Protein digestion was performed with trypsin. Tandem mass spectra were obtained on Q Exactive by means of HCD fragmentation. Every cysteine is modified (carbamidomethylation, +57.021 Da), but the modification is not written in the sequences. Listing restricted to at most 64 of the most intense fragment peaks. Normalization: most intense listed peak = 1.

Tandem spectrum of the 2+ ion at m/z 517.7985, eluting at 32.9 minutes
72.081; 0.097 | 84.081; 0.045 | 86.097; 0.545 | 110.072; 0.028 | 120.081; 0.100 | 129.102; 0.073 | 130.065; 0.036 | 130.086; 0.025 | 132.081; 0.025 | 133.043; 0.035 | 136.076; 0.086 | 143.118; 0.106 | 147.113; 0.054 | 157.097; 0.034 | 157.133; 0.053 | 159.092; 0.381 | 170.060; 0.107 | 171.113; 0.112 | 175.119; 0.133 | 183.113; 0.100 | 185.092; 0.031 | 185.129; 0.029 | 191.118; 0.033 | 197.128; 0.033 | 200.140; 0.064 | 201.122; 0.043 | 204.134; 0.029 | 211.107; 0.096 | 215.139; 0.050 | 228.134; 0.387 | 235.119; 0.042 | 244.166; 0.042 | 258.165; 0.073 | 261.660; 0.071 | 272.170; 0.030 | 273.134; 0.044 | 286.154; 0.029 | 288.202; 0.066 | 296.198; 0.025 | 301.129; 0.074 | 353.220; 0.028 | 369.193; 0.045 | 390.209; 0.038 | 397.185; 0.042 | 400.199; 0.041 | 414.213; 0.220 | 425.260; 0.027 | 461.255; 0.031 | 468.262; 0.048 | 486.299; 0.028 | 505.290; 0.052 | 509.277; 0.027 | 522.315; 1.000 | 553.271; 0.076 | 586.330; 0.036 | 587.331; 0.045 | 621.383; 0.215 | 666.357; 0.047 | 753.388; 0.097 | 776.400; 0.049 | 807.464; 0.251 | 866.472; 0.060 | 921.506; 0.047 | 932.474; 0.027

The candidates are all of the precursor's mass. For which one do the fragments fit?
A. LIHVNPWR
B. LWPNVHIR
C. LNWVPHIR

Select C (LNWVPHIR). b and y ions that find a matching peak: 3 for A, 5 for B and 11 for C.

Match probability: 0.99
Interpreted peaks:
  72.081 immonium V
  86.097 immonium L/I
  110.072 immonium H
  159.092 immonium W
  175.119 y(1)
  197.128 int. VP
  200.140 a(2)
  211.107 b(2)-NH3
  228.134 b(2)
  235.119 int. PH
  261.660 y(4)++
  273.134 int. NW-CO
  286.154 int. WV
  288.202 y(2)
  301.129 int. NW
  397.185 b(3)-NH3
  400.199 int. NWV
  414.213 b(3)
  425.260 y(3)
  461.255 y(7)++
  505.290 y(4)-NH3
  522.315 y(4)
  621.383 y(5)
  807.464 y(6)
  921.506 y(7)